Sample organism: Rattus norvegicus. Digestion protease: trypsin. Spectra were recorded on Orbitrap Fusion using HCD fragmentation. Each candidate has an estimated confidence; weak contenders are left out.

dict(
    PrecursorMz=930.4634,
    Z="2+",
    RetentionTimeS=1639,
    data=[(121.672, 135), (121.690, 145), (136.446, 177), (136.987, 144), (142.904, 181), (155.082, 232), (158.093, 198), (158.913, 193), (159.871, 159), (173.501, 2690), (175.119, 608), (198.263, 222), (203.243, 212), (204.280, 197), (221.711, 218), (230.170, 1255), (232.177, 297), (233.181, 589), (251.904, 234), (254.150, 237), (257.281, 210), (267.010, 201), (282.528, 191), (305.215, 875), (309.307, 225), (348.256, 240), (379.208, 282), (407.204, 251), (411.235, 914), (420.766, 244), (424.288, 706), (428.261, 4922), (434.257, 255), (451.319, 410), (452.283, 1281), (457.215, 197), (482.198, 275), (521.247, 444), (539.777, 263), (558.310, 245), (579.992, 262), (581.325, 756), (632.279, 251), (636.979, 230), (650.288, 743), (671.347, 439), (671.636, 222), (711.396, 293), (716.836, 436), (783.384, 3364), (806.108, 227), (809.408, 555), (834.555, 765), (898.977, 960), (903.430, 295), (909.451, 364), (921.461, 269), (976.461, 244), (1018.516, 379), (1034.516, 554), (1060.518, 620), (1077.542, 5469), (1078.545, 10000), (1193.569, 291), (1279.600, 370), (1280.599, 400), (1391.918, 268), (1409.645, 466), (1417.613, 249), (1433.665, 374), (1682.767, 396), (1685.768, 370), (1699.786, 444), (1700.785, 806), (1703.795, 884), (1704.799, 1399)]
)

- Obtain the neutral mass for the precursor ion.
  That works out to 1858.912 Da: (m/z − 1.00728) × 2.

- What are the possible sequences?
  - [+304.2071]-FESDPATHNEPGVR, secure

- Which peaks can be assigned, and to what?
  y1-NH3	158.093
y1	175.119
int(PGV)	254.150
intact tag	305.215
int(PATH)	407.204
y4-NH3	411.235
a1	424.288
y4	428.261
b1	452.283
int(THNE)	482.198
int(PATHN)	521.247
b2	581.325
int(PATHNE)	650.288
y6	671.347
b10 2+	716.836
b4	783.384
y8	909.451
precursor-H2O 2+	921.461
b7-H2O	1034.516
y10-NH3	1060.518
y10	1077.542
y12	1279.600
y12 13C	1280.599